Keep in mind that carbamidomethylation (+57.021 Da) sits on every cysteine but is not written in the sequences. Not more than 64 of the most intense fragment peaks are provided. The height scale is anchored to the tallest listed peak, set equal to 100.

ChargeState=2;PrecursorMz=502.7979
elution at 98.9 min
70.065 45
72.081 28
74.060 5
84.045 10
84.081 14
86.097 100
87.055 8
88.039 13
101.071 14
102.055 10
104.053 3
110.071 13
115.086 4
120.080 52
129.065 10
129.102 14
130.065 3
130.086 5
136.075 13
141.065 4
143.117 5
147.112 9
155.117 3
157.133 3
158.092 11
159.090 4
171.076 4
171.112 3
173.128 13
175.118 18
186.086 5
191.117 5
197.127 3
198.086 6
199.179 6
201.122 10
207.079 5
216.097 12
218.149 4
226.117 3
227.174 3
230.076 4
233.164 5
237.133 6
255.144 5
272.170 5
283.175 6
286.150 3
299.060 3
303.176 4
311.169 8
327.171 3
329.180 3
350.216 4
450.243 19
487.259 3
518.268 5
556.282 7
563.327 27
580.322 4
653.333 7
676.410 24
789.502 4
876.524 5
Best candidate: GASLLLFQR
Confidence in the match: 99%
Modifications: none
Precursor mass error: -0.2 ppm
Matched intensity: 54%
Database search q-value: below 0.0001
From protein: SLIT-ROBO Rho GTPase-activating protein 2 (SRGAP2C, A0A671UXZ9)
Protein's organism: Sparus aurata
Neutral mass: 1003.581 Da
Order not fixed by the main ion series: G1-A2
Fragment annotation: imm. Q-NH3 (84.045); imm. L/I (86.097); a2 (101.071); imm. F (120.080); b2 (129.065); y1-NH3 (158.092); internal SL-CO (173.128); y1 (175.118); b3-H2O (198.086); internal LL-CO (199.179); internal SL (201.122); b3 (216.097); internal LL (227.174); y2-NH3 (286.150); y2 (303.176); b4-H2O (311.169); b4 (329.180); y3 (450.243); y4 (563.327); y5 (676.410); y7 (876.524)

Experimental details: The analysed material came from Sparus aurata. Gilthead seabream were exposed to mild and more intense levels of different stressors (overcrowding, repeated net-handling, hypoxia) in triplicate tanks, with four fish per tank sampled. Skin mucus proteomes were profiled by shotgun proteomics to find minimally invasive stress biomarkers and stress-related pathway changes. Experimental condition: material: skin mucus; treatment: hypoxia. The sample was digested using trypsin. Note that the instrument was Q Exactive.